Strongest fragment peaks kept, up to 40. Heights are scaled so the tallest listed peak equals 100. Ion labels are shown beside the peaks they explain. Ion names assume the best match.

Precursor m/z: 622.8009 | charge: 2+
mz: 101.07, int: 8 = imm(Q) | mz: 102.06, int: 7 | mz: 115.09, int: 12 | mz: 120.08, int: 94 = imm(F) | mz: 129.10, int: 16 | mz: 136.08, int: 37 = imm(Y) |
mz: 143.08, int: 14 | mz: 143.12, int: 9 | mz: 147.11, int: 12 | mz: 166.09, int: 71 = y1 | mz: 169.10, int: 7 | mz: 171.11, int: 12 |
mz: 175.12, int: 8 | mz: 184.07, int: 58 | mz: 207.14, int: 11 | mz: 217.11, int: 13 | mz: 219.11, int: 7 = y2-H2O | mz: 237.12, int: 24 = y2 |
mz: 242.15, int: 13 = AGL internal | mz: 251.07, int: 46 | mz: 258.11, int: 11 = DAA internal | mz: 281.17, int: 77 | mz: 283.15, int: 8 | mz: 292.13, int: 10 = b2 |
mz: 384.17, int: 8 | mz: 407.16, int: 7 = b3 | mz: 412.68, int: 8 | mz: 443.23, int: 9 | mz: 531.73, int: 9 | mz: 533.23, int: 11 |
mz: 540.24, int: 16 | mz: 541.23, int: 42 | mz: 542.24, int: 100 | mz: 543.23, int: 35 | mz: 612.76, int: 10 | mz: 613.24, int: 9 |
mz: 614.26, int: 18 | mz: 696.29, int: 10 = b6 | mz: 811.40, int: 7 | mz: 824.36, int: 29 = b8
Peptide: YQDAAFAGLAAF
Match probability: 99%
Molecular formula: C59H81N13O17; Monoisotopic mass: 1243.5873 Da; Error: -0.1 ppm; Intensity explained: 35%; Cleavages seen: 6 of 11; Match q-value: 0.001; Protein match: Uncharacterized protein (D9Q98_005070, A0A9D4TNL1); Observed mass: 1243.587 Da; Peptide ends: one end was not made by the enzyme; Stretches of unproven order: Y1-Q2, A4-F6, A7-G8, L9-A10

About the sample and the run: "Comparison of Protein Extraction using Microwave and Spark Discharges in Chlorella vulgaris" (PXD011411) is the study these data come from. Organism of origin: Chlorella vulgaris. The sample: material: whole cells; treatment: spark discharge; extract: pellet; time: directly processed. The sample was digested using trypsin. Instrument used: Q Exactive. Fragmentation used: HCD.